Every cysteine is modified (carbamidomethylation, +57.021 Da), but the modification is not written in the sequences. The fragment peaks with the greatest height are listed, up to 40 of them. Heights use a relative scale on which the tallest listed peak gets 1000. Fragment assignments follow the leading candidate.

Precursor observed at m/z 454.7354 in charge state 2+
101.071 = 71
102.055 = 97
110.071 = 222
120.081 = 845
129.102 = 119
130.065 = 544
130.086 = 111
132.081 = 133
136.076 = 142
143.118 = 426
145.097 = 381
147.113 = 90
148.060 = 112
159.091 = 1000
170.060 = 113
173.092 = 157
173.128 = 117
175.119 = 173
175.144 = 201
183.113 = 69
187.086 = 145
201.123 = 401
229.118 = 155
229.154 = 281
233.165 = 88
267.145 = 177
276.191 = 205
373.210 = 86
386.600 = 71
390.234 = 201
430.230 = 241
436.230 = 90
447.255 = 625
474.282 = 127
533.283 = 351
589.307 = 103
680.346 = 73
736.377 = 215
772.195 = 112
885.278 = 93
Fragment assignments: 175.12 -> y(1); 474.28 -> y(3); 589.31 -> y(4); 736.38 -> y(5); 173.09 -> b(2); 145.10 -> a(2); 120.08 -> immonium F; 159.09 -> immonium W
Call: TAFDWLR [leaning, 80%]; alternatively DLFPGFGR [doubtful, 10%]
Different peptides fit this precursor.

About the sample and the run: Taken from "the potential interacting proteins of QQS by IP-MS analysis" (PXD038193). Biological source: Arabidopsis thaliana. The sample: material: anthers; time: flower stage 12-15; genotype: wild type; extract: anti-FLAG immunoprecipitation. enzyme=trypsin. The instrument in this experiment was LTQ; ions were fragmented by HCD.